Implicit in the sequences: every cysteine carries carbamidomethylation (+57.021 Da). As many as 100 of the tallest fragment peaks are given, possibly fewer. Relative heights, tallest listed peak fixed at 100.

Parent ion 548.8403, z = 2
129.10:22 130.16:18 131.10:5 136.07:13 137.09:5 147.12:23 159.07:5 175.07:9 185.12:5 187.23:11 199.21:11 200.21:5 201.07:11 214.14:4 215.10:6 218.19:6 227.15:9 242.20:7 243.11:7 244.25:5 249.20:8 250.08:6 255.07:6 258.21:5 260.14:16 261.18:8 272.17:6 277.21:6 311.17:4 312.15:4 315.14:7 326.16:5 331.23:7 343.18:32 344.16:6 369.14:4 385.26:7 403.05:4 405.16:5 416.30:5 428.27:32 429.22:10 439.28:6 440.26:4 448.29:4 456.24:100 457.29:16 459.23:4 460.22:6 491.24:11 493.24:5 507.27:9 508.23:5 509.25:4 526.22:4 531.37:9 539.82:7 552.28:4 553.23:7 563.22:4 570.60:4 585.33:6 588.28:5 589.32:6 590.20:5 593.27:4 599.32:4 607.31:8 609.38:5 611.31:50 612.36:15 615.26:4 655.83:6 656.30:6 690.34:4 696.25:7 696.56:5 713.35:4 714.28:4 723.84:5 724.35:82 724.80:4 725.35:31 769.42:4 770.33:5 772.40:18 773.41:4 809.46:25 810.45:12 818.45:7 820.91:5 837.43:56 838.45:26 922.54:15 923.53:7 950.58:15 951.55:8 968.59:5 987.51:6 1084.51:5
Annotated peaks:
y1: 147.12
y2: 260.14
y8^2: 491.24
b2: 272.17
b3: 385.26
b5: 611.31
b6: 724.35
b7: 837.43
b8: 950.58
y1-H2O: 129.10
y2-H2O: 242.20
b2-NH3: 255.07
b5-H2O: 593.27
a7: 809.46
a8: 922.54
b5 isotope: 612.36
b7 isotope: 838.45
b8 isotope: 951.55
Rank 1: DRIPEIILK
Est. probability: 99%
Other candidates: nothing close
Modified residues: none
Chemical formula: C50H89N13O14
Monoisotopic mass: 1095.6652 Da
Bonds covered: 7 of 8
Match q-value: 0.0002
Source protein: MazG nucleotide pyrophosphohydrolase (Tery_2149, Q113E1)
Location: 11-19
Protein's organism: Trichodesmium erythraeum
Neutral mass: 1095.666 Da
Residues the ladder does not order: P4-E5

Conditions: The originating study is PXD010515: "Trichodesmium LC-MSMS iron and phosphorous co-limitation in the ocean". The biological source of the sample is Trichodesmium erythraeum IMS101. Conditions of this sample: strain: IMS101. Digestion: trypsin. Recorded on Orbitrap Fusion. Low-resolution MS/MS; allow 0.5 m/z on fragment masses.